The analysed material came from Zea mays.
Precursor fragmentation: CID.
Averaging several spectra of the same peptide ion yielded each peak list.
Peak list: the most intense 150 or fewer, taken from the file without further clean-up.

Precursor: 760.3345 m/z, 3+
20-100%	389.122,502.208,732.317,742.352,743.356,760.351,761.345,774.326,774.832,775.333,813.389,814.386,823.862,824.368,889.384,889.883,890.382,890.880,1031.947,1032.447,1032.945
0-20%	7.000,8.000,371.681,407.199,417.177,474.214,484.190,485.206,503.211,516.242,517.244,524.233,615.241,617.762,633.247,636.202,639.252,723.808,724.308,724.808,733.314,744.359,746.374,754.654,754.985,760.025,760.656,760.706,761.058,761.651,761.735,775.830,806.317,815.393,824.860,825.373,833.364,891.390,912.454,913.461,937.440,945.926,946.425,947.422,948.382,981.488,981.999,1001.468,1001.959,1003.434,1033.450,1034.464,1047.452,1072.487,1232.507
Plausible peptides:
1. SEGDIMVTDVC[Carbamidomethyl]C[Carbamidomethyl]VAPDFHAR (prob. 99%)
Monoisotopic mass: 2277.9817 Da
Bond coverage: 13 of 19
Stretches of unproven order: S1-E2, P15-R20
Ions assigned:
- y6, 742.352
- y7, 813.389
- y15 2+ isotope, 889.883
- y15 2+, 889.384
- y13 2+, 774.326
- y15 2+ 2nd isotope, 890.382
- y14 2+, 823.862
- y18 2+, 1031.947
- b7, 732.317
- y18 2+ isotope, 1032.447
- b4, 389.122
- y14 2+ isotope, 824.368
- y7 isotope, 814.386
- y6 isotope, 743.356
- y13 2+ 2nd isotope, 775.333
- b5, 502.208
- y15 2+ 3rd isotope, 890.880
- y13 2+ isotope, 774.832
- y18 2+ 2nd isotope, 1032.945
- a5, 474.214
- y16 2+, 945.926
- y18 2+ 3rd isotope, 1033.450
- y16 2+ isotope, 946.425
- y9, 1072.487
- y13 2+ 3rd isotope, 775.830
- y14 2+ 2nd isotope, 824.860
- y8, 912.454
- b6, 633.247
- y6 2+, 371.681
- y17 2+, 1003.434
- precursor-NH3 3+ isotope, 754.985
- b6-H2O, 615.241
- y7 2nd isotope, 815.393
- y12 2+ isotope, 724.308
- b10, 1047.452
- y8 isotope, 913.461
- y7 2+, 407.199
- y6 2nd isotope, 744.359
- b8, 833.364
- y14 2+ 3rd isotope, 825.373
- b7 isotope, 733.314
- y12 2+ 2nd isotope, 724.808
- b9, 948.382
- y10, 1232.507
- y12 2+, 723.808
- precursor-NH3 3+, 754.654
- b5 isotope, 503.211
- internal-GDIM, 417.177